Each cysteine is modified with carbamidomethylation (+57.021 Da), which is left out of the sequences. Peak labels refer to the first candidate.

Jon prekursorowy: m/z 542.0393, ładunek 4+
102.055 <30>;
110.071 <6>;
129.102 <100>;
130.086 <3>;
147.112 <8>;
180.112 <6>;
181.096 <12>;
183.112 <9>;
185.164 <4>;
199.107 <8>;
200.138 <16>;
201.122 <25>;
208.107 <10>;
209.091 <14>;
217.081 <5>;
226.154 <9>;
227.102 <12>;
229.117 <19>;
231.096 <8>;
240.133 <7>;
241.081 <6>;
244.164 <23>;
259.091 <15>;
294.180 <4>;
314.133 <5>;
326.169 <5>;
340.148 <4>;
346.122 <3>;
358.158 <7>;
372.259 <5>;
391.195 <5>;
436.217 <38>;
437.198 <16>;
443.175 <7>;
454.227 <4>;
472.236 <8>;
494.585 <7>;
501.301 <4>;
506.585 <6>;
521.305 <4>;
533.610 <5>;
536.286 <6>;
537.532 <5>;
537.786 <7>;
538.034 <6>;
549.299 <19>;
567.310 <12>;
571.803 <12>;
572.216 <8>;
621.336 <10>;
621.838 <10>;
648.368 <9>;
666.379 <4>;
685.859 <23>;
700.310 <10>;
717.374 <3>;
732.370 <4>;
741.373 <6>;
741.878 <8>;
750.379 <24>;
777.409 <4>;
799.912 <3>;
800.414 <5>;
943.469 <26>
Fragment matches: imm E (102.055) | y_1-H2O (129.102) | y_1-NH3 (130.086) | y_1 (147.112) | PE-CO internal (199.107) | AK internal (200.138) | LD-CO internal (201.122) | b_2-H2O (208.107) | b_2-NH3 (209.091) | ES internal (217.081) | y_2-H2O (226.154) | PE internal (227.102) | LD internal (229.117) | EE-CO internal (231.096) | EE-H2O internal (241.081) | y_2 (244.164) | EE internal (259.091) | PES internal (314.133) | PLD internal (326.169) | VEE-H2O internal (340.148) | ESE internal (346.122) | VEE internal (358.158) | y_3 (372.259) | b_4-H2O (436.217) | b_4-NH3 (437.198) | PESE internal (443.175) | b_4 (454.227) | y_8 2+ (472.236) | y_4 (501.301) | y_14 3+ (533.610) | y_9 2+ (536.286) | p-H2O 4+ (537.532) | p-H2O 4+ isotope (537.786) | p-H2O 4+ 2nd isotope (538.034) | b_5-H2O (549.299) | b_5 (567.310) | y_10 2+ (571.803) | PESEE internal (572.216) | y_11 2+ (621.336) | y_11 2+ isotope (621.838) | b_6-H2O (648.368) | b_6 (666.379) | y_12 2+ (685.859) | PESEEK internal (700.310) | y_6 (717.374) | y_13-H2O 2+ (741.373) | y_13-H2O 2+ isotope (741.878) | y_13 2+ (750.379) | b_7-H2O (777.409) | y_14 2+ (799.912) | y_14 2+ isotope (800.414) | y_8 (943.469)
Rank 1: QPLDIVEEVAKPESEEKPK
ID confidence: confident
Other contenders: none close
PTMs: none
Precursor error: +0.8 ppm
Share of listed intensity explained: 90%
Species: Brugia malayi

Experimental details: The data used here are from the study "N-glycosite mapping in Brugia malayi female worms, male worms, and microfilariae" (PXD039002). Species of origin: Brugia malayi. Sample details: material: whole worms; time: adult male; treatment: PNGase F deglycosylation in 18O water; extract: total tryptic peptides (no enrichment). The sample was digested using trypsin. Instrument: Q Exactive.